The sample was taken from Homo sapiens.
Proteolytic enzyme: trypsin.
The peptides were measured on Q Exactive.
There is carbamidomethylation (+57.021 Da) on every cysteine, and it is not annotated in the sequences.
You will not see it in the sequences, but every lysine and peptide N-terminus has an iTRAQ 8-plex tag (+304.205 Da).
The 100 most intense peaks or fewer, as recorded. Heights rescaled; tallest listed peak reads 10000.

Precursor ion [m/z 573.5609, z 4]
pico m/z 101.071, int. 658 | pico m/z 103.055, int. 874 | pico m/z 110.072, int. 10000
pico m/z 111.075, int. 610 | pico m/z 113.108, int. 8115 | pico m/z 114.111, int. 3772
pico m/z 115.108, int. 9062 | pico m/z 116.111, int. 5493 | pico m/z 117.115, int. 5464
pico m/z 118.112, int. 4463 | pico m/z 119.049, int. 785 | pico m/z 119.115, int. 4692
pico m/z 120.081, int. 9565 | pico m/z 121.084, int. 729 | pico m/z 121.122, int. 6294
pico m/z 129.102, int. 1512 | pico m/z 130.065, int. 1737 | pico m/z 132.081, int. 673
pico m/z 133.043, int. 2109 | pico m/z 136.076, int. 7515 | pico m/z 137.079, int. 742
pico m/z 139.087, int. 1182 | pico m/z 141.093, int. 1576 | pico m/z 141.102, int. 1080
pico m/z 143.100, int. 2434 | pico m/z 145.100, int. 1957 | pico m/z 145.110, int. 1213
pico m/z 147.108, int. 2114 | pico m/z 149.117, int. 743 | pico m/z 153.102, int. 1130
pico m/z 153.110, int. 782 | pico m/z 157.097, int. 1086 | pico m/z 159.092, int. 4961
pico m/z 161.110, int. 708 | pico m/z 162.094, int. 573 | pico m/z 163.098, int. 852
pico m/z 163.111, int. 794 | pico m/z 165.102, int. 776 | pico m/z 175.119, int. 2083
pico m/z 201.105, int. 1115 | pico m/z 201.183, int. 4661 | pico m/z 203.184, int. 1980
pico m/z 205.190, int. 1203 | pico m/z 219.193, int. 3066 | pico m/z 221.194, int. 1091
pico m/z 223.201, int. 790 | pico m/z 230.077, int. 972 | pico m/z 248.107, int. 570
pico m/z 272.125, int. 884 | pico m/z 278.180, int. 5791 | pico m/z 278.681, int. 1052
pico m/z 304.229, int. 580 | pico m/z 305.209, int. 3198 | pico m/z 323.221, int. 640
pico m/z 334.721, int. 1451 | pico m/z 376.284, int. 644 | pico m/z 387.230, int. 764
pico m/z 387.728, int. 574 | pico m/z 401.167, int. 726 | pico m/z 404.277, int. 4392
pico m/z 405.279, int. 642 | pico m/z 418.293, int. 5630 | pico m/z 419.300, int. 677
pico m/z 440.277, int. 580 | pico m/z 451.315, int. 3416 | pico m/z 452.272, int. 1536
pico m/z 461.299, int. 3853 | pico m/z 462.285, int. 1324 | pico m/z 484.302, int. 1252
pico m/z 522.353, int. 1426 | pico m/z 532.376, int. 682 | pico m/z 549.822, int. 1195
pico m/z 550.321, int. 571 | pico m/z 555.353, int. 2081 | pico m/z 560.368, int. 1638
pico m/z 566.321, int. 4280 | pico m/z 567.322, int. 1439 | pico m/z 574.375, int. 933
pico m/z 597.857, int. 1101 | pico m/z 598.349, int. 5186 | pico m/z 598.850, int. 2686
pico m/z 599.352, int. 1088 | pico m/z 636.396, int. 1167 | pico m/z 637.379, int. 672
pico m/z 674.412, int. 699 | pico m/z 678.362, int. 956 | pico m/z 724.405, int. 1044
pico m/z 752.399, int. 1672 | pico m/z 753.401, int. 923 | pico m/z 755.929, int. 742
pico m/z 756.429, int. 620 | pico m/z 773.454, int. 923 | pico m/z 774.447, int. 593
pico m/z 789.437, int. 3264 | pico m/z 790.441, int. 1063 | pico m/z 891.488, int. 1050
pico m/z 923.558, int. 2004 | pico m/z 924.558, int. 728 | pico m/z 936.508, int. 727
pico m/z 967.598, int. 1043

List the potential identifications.
VGVNDFCPMGFGVKR (confidence 99%)

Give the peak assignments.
{"113.108": "reporter", "114.111": "reporter", "115.108": "reporter", "116.111": "reporter", "117.115": "reporter", "118.112": "reporter", "119.115": "reporter", "121.122": "reporter", "133.043": "imm. C(cam)", "175.119": "y1+", "376.284": "a1+", "404.277": "b1+", "405.279": "b1+ M+1", "461.299": "b2+", "484.302": "y6++", "532.376": "a3+", "549.822": "y7++", "550.321": "y7++ M+1", "560.368": "b3+", "598.349": "y8++", "598.850": "y8++ M+1", "599.352": "y8++ M+2", "674.412": "b4+", "678.362": "y9++", "789.437": "b5+", "790.441": "b5+ M+1", "936.508": "b6+", "967.598": "y6+"}

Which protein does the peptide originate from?
Biglycan (BGN, P21810), residues 315 to 329.

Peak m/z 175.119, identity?
The ion y1+ gives the peak at m/z 175.119; it corresponds to the last residue (R), charge 1+.

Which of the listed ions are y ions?
y1, y6, y7, y8 and y9.

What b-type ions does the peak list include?
b1, b2, b3, b4, b5 and b6.